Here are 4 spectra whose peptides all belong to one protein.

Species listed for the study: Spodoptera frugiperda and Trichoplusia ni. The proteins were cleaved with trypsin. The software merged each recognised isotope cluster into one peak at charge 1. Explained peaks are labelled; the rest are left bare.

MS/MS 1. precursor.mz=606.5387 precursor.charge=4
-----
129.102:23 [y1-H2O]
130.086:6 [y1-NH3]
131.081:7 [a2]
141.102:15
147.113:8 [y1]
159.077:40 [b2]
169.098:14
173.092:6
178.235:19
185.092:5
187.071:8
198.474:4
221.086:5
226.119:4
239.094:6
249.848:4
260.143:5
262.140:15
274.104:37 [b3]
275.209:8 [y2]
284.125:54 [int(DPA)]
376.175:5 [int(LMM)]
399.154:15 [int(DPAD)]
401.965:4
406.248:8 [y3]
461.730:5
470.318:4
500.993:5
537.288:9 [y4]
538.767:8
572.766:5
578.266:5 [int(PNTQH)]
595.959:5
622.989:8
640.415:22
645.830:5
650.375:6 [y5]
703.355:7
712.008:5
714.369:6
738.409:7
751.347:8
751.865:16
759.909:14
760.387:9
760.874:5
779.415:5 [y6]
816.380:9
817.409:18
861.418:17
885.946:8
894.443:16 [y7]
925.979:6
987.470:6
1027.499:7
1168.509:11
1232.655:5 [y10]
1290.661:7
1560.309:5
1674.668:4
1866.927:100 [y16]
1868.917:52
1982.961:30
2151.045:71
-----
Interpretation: TGDPADPNTQHGPQIDELMMKK (confidence 0.99)

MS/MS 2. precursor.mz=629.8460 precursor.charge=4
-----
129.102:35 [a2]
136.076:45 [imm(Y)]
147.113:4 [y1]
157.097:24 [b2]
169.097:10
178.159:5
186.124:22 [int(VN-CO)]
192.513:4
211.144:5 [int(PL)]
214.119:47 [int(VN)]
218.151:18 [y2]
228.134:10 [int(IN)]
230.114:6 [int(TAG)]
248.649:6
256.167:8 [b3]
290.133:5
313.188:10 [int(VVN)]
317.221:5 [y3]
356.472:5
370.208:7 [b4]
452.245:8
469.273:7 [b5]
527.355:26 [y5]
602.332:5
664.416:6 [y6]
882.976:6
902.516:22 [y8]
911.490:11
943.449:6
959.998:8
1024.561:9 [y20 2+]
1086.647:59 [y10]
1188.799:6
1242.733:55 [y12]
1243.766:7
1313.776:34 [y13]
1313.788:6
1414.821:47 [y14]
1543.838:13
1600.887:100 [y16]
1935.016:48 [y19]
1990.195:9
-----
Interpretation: GVVNVINGYGETAGVALTHHPLVAK (confidence 0.99)

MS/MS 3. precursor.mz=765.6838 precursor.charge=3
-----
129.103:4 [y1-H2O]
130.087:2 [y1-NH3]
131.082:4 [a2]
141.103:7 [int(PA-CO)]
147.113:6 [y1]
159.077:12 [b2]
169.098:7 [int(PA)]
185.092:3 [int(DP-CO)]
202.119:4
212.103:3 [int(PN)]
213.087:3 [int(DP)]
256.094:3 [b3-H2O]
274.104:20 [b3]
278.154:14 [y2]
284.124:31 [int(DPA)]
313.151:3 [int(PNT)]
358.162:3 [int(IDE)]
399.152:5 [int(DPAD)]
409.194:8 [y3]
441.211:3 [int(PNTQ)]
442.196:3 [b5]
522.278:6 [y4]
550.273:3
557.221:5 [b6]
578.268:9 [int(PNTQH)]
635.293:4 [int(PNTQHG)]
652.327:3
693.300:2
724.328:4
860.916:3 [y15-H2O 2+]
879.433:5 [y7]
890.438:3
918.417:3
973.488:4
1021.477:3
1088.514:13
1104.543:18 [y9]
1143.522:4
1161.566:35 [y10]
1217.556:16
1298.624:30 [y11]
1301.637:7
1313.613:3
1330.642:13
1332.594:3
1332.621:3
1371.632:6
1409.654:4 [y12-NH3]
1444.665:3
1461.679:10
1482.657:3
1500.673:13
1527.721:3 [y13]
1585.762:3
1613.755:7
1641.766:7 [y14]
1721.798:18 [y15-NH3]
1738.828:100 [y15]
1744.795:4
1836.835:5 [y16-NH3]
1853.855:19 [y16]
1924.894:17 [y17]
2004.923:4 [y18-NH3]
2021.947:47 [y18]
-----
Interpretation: TGDPADPNTQHGPQIDELMMK (confidence 0.99)

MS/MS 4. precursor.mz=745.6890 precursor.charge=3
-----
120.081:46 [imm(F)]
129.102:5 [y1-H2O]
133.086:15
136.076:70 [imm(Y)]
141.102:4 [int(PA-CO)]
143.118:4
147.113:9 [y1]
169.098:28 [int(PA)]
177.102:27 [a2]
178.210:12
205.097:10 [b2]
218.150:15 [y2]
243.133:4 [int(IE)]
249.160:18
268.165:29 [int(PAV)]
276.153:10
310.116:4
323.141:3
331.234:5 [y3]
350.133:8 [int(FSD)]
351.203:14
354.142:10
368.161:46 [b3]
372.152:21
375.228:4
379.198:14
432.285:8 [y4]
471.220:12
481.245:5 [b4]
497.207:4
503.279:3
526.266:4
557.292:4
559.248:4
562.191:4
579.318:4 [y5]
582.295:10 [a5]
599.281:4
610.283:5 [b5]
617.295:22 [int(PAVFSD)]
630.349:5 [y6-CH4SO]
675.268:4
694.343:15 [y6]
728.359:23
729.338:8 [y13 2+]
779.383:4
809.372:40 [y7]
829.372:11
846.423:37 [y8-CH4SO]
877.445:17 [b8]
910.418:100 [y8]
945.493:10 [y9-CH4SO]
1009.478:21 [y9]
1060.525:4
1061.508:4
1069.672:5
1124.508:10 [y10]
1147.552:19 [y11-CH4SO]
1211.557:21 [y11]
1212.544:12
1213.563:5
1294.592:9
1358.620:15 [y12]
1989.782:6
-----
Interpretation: GFYIEPAVFSDVTDDM(ox)TIAK (confidence 0.99)

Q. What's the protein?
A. Retinal dehydrogenase 1-like (LOC113500921, A0A7E5WB64, Trichoplusia ni).

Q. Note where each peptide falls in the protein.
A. GVVNVINGYGETAGVALTHHPLVAK (203-227), TGDPADPNTQHGPQIDELMMK (318-338), TGDPADPNTQHGPQIDELMMKK (318-339), GFYIEPAVFSDVTDDMTIAK (365-384).

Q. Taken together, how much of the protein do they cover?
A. 14% coverage, from 67 of 486 residues.